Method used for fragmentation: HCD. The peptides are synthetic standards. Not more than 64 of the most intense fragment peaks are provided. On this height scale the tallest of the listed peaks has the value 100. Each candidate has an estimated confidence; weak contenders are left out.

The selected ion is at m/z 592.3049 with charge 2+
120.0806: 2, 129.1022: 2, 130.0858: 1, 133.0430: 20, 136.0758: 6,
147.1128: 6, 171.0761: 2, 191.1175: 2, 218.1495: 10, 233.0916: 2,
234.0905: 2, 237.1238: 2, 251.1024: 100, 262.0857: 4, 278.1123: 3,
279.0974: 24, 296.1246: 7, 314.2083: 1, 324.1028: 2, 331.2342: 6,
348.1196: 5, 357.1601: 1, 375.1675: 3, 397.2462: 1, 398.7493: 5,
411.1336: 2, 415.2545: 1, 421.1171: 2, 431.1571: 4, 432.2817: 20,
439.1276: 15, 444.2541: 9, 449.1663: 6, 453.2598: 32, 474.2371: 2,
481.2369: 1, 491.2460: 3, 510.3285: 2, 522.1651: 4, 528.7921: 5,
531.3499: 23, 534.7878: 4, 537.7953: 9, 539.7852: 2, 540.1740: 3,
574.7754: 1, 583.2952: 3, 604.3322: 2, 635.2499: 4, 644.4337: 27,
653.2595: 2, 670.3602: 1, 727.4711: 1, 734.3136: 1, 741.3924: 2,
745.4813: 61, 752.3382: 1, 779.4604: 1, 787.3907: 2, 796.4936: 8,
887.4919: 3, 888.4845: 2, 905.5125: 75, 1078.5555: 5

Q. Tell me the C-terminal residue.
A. Lysine, symbol K.

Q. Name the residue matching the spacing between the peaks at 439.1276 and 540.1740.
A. Taking the difference yields 101.0464, in agreement with threonine (T), residue mass 101.0477.

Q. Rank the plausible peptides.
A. DYC[Carbamidomethyl]TLVTIAK
Probability correct: 0.99

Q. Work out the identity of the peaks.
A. {"129.1022": "y1-H2O", "130.0858": "y1-NH3", "133.0430": "immonium C(cam)", "136.0758": "immonium Y", "147.1128": "y1", "218.1495": "y2", "234.0905": "C[Carbamidomethyl]T-CO internal", "251.1024": "a2", "262.0857": "C[Carbamidomethyl]T internal", "279.0974": "b2", "314.2083": "y3-NH3", "324.1028": "YC[Carbamidomethyl] internal", "331.2342": "y3", "357.1601": "C[Carbamidomethyl]TL-H2O internal", "375.1675": "C[Carbamidomethyl]TL internal", "411.1336": "a3", "415.2545": "y4-NH3", "421.1171": "b3-H2O", "432.2817": "y4", "439.1276": "b3", "444.2541": "y8-H2O(2+)", "453.2598": "y8(2+)", "474.2371": "C[Carbamidomethyl]TLV internal", "522.1651": "b4-H2O", "531.3499": "y5", "534.7878": "y9(2+)", "540.1740": "b4", "583.2952": "precursor-H2O(2+)", "635.2499": "b5-H2O", "644.4337": "y6", "653.2595": "b5", "727.4711": "y7-H2O", "734.3136": "b6-H2O", "745.4813": "y7", "888.4845": "y8-NH3", "905.5125": "y8"}

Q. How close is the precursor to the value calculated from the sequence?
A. Computed m/z 592.3050, giving -0.2 ppm error.

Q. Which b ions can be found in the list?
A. b2, b3, b4 and b5.

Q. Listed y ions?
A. y1, y2, y3, y4, y5, y6, y7, y8 and y9.

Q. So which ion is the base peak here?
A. What appears at m/z 251.1024 is a2, namely the first 2 residues (DY), charge 1+, minus CO.